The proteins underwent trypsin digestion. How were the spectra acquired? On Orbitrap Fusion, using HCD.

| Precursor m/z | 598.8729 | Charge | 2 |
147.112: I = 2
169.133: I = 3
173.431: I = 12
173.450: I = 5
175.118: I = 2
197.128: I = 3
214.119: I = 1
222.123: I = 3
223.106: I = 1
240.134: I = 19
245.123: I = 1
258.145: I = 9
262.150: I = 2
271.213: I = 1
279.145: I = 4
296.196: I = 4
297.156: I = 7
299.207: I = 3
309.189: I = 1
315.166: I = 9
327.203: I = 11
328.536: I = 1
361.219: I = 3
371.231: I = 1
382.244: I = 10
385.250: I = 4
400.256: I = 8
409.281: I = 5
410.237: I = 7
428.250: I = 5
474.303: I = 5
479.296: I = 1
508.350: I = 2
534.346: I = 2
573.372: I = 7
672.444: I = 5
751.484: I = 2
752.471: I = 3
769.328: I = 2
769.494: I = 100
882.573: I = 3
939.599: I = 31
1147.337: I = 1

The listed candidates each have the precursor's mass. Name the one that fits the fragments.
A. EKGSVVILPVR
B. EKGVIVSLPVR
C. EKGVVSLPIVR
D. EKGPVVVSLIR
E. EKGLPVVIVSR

E: EKGLPVVIVSR. The counts of b and y ions that match are 7 for A, 6 for B, 7 for C, 6 for D and 14 for E.

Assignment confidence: 99%
Fragment matches: y7 = 769.494, y9 = 939.599, b2-H2O = 240.134, b3 = 315.166, b2 = 258.145, a4 = 400.256, b4-H2O = 410.237, y5 = 573.372, b3-H2O = 297.156, y4 = 474.303, int LPVV = 409.281, b4 = 428.250, y6 = 672.444, int PVV = 296.196, y7²⁺ = 385.250, y8 = 882.573, y7-NH3 = 752.471, int KGL = 299.207, y3 = 361.219, int PV = 197.128, int PV-CO = 169.133, y1 = 175.118, y10²⁺ = 534.346, y7-H2O = 751.484, int PVVIV = 508.350, y2 = 262.150, y2-NH3 = 245.123